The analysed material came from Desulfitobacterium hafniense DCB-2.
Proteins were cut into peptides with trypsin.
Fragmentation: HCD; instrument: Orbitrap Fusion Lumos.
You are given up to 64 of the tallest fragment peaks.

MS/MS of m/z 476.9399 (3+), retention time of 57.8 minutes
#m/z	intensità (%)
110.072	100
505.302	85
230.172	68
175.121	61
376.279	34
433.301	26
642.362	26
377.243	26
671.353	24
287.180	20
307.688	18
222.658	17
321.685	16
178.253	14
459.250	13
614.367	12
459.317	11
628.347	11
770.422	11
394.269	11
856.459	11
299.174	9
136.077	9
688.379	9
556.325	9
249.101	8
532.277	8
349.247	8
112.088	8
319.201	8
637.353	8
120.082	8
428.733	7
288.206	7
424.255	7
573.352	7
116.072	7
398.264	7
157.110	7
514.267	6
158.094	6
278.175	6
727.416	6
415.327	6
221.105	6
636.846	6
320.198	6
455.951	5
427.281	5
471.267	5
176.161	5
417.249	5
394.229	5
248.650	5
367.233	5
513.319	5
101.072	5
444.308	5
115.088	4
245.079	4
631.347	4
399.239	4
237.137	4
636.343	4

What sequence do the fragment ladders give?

The precursor, m/z 476.9399 with charge state 3+, has neutral mass 1427.798 Da.

y ions, from the C-terminus, starting at water plus a proton (19.018):
y1 175.121: +156.103 = R
y3 444.308: +269.187 = maybe L/I + R; order not shown
y4 573.352: +129.044 = E
y5 688.379: +115.027 = D
Gap between the last y ion and the whole peptide (MH+): 740.43 = unidentified residues

b series, N-terminal residue first, counted from a proton (1.007):
b1 377.243: +376.236 = F with the terminal +229.16
b2 505.302: +128.059 = Q
b3 642.362: +137.060 = H
b5 856.459: +214.097 = maybe D + V; order not shown

Across the two ladders, b 642.362 to the complement of y 688.379: 99.07 = V

These steps get as far as [TMT6plex]-FQHVDE[269.187 Da]R, leaving the gaps open.

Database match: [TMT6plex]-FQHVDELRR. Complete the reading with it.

269.187 Da is LR, whose residues add up to 269.185.
Whole peptide: calculated 1427.784 Da, measured 1427.798.

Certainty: 99%
Labelled peaks:
immonium Q 101.07
immonium H 110.07
immonium R-NH3 112.09
immonium F 120.08
y1-H2O 157.11
y1-NH3 158.09
y1 175.12
y3(2+) 222.66
intact tag 230.17
internal HV 237.14
internal DE 245.08
y4-H2O(2+) 278.18
y4(2+) 287.18
b3(2+) 321.69
a1 349.25
b1 377.24
y6(2+) 394.23
internal ELR 399.24
y3-NH3 427.28
b5(2+) 428.73
y3 444.31
precursor-NH3(3+) 471.27
b2 505.30
internal DELR 514.27
y4-NH3 556.33
y4 573.35
a3 614.37
b3 642.36
y5-NH3 671.35
y5 688.38
y6-NH3 770.42
b5 856.46